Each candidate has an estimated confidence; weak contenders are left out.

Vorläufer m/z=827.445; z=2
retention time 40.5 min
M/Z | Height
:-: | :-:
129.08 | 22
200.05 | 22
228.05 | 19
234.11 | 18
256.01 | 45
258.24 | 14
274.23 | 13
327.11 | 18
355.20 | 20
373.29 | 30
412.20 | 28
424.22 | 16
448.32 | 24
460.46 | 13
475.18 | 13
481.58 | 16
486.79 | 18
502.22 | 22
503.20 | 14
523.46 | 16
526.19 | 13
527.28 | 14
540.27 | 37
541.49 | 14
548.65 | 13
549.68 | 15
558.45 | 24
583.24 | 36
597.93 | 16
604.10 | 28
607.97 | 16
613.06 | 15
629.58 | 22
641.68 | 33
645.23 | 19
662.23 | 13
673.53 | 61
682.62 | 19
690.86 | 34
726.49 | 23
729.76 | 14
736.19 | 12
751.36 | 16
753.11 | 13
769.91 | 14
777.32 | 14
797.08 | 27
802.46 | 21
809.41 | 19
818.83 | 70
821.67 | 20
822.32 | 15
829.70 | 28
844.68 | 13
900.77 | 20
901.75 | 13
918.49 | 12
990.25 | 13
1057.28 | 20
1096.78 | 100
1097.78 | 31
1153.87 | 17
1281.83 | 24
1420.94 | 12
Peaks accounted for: 448.32 = y4, 673.53 = y6 +PK, 829.70 = y8 +GV, 900.77 = y9 +A, 1096.78 = y11 +PV, 613.06 = y12²⁺ +Q, 1281.83 = y13 +G, 641.68 = y13²⁺, 690.86 = y14²⁺ +V, 274.23 = b3 +DGT, 373.29 = b4 +V, 1420.94 = b15, 355.20 = b4-H2O, 540.27 = b6-H2O, 726.49 = a8, 558.45 = b6 or y5-H2O, 604.10 = b13²⁺ or y12-H2O²⁺, 818.83 = prec-H2O²⁺, 901.75 = y9 M+1, 1097.78 = y11 M+1
Peptide matches: {"DGTVGQPVAGVPKVDSK": "99%"}
Mods: none | Theoretical neutral mass: 1652.8733 Da | Matched intensity: 45%

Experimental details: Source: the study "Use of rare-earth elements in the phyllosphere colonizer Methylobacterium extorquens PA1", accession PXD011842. The sample analysed here came from Methylorubrum extorquens PA1. Experimental condition: strain: PA1; material: bacterial cells. Enzymatic digestion was performed using trypsin. Instrument: Orbitrap Fusion; fragmentation: HCD. MS2 resolution: low (0.5 m/z tolerance).